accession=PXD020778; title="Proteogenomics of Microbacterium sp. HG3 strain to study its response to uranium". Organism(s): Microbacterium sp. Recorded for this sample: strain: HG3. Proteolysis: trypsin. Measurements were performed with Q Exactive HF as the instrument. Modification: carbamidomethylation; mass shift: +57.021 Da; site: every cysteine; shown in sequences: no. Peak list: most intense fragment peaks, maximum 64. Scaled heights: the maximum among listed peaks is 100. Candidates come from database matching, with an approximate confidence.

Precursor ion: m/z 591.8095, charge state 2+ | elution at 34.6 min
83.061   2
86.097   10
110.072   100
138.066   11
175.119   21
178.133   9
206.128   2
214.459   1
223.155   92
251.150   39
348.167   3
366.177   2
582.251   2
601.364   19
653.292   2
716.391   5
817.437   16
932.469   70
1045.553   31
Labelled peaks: y1 at 175.119, y5 at 601.364, y6 at 716.391, y7 at 817.437, y8 at 932.469, y9 at 1045.553, b2 at 251.150, b3 at 366.177, b5 at 582.251, b6 at 653.292, b3-H2O at 348.167, a2 at 223.155, immonium L/I at 86.097, immonium H at 110.072
Top candidate: HIDTDAILER [moderate, 75%]; alternatively HLDTDAILER [very low, 25%]
Mass alone cannot separate the I and L versions.
Observed mass: 1181.604 Da